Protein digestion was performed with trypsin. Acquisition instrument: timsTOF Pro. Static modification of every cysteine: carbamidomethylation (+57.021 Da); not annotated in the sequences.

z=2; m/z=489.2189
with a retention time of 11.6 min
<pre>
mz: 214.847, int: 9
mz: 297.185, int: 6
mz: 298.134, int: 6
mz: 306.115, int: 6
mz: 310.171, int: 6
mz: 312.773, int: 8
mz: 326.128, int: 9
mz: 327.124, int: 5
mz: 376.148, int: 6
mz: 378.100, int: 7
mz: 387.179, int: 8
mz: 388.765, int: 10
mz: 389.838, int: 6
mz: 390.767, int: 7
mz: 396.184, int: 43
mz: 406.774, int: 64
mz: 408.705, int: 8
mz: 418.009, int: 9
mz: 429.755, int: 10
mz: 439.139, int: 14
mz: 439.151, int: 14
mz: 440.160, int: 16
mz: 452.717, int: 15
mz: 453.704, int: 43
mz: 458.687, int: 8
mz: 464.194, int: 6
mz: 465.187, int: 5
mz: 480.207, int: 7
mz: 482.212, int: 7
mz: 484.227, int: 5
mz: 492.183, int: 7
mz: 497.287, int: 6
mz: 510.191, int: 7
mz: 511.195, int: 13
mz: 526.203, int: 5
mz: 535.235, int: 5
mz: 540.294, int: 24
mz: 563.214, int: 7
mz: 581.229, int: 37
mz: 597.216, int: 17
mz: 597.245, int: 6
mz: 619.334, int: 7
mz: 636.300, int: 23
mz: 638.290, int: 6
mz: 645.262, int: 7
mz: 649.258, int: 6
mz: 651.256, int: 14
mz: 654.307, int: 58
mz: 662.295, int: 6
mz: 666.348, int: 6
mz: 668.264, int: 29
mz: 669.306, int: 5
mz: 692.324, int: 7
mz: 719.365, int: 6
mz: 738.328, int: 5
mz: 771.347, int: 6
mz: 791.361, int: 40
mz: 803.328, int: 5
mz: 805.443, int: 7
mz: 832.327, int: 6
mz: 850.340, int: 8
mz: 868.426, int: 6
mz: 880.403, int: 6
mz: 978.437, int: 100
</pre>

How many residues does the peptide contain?
Number of residues: 9.

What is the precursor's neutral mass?
Taking the proton mass 1.00728 off the m/z and then multiplying by 2 gives 976.423 Da.

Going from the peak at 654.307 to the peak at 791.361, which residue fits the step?
The gap is 137.054, which matches histidine (H), residue mass 137.059.

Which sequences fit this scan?
ADHDAASYK
Confidence: very strong, 99%

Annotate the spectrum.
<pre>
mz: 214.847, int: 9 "unassigned"
mz: 297.185, int: 6 "unassigned"
mz: 298.134, int: 6 "unassigned"
mz: 306.115, int: 6 "b3-H2O"
mz: 310.171, int: 6 "y2"
mz: 312.773, int: 8 "unassigned"
mz: 326.128, int: 9 "unassigned"
mz: 327.124, int: 5 "unassigned"
mz: 376.148, int: 6 "unassigned"
mz: 378.100, int: 7 "unassigned"
mz: 387.179, int: 8 "y7-H2O^2"
mz: 388.765, int: 10 "unassigned"
mz: 389.838, int: 6 "unassigned"
mz: 390.767, int: 7 "unassigned"
mz: 396.184, int: 43 "y7^2"
mz: 406.774, int: 64 "unassigned"
mz: 408.705, int: 8 "unassigned"
mz: 418.009, int: 9 "unassigned"
mz: 429.755, int: 10 "unassigned"
mz: 439.139, int: 14 "unassigned"
mz: 439.151, int: 14 "b4"
mz: 440.160, int: 16 "unassigned"
mz: 452.717, int: 15 "unassigned"
mz: 453.704, int: 43 "y8^2"
mz: 458.687, int: 8 "unassigned"
mz: 464.194, int: 6 "unassigned"
mz: 465.187, int: 5 "unassigned"
mz: 480.207, int: 7 "prec-H2O^2"
mz: 482.212, int: 7 "unassigned"
mz: 484.227, int: 5 "unassigned"
mz: 492.183, int: 7 "b5-H2O"
mz: 497.287, int: 6 "unassigned"
mz: 510.191, int: 7 "b5"
mz: 511.195, int: 13 "unassigned"
mz: 526.203, int: 5 "unassigned"
mz: 535.235, int: 5 "unassigned"
mz: 540.294, int: 24 "unassigned"
mz: 563.214, int: 7 "b6-H2O"
mz: 581.229, int: 37 "b6"
mz: 597.216, int: 17 "unassigned"
mz: 597.245, int: 6 "unassigned"
mz: 619.334, int: 7 "unassigned"
mz: 636.300, int: 23 "y6-H2O"
mz: 638.290, int: 6 "unassigned"
mz: 645.262, int: 7 "unassigned"
mz: 649.258, int: 6 "unassigned"
mz: 651.256, int: 14 "unassigned"
mz: 654.307, int: 58 "y6"
mz: 662.295, int: 6 "unassigned"
mz: 666.348, int: 6 "unassigned"
mz: 668.264, int: 29 "b7"
mz: 669.306, int: 5 "unassigned"
mz: 692.324, int: 7 "unassigned"
mz: 719.365, int: 6 "unassigned"
mz: 738.328, int: 5 "unassigned"
mz: 771.347, int: 6 "unassigned"
mz: 791.361, int: 40 "y7"
mz: 803.328, int: 5 "unassigned"
mz: 805.443, int: 7 "unassigned"
mz: 832.327, int: 6 "unassigned"
mz: 850.340, int: 8 "unassigned"
mz: 868.426, int: 6 "unassigned"
mz: 880.403, int: 6 "unassigned"
mz: 978.437, int: 100 "unassigned"
</pre>

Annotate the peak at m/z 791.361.
The ion y7 gives the peak at m/z 791.361; it corresponds to the last 7 residues (HDAASYK), charge 1+.